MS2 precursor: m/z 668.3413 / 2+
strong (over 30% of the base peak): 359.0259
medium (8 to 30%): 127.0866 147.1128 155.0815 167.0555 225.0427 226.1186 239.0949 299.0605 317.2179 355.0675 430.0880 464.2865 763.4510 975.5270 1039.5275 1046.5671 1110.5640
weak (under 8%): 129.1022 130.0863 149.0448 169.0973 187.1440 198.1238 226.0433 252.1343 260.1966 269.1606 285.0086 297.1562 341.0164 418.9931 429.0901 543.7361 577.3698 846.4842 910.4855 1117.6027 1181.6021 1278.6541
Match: GPAAEM(ox)WIFGLK
Est. probability: 99%
Formula: C63H94N14O16S; Calculated monoisotopic mass: 1334.6693 Da; Share of listed intensity explained: 49%; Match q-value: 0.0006; From protein: Heme-copper oxidase subunit I (coxA1, A0A060HUC8); Position in protein: 132-143; Neutral mass: 1334.668 Da; Specificity: one end was not made by the enzyme
Matched peaks:
127.09: a2
129.10: y1-H2O
130.09: y1-NH3
147.11: y1
155.08: b2
198.12: a3
226.12: b3
260.20: y2
269.16: a4
297.16: b4
317.22: y3
464.29: y4
577.37: y5
763.45: y6
846.48: y7-CH4SO
910.49: y7
975.53: y8-CH4SO
1039.53: y8
1046.57: y9-CH4SO
1110.56: y9
1117.60: y10-CH4SO
1181.60: y10
1278.65: y11

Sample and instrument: The sample analysed here came from Nitrososphaera viennensis EN76. Membrane fractions were isolated by ultracentrifugation, solubilised with DDM and separated by 3-12% BN-PAGE or 15% SDS-Tricine-PAGE. Gel bands were reduced, alkylated and digested with trypsin, chymotrypsin or GluC, then desalted on C18 StageTips. Analysis by nanoLC-MS/MS on a Q Exactive HF-X with HCD. The sample: strain: EN76; material: membrane fraction; medium: freshwater medium with ammonium chloride and pyruvate; setting: continuous bioreactor culture; extract: n-dodecyl-beta-D-maltoside solubilised membrane proteins, gel bands. Proteolytic enzyme: trypsin. Note that fragments of known charge are reported as if singly charged.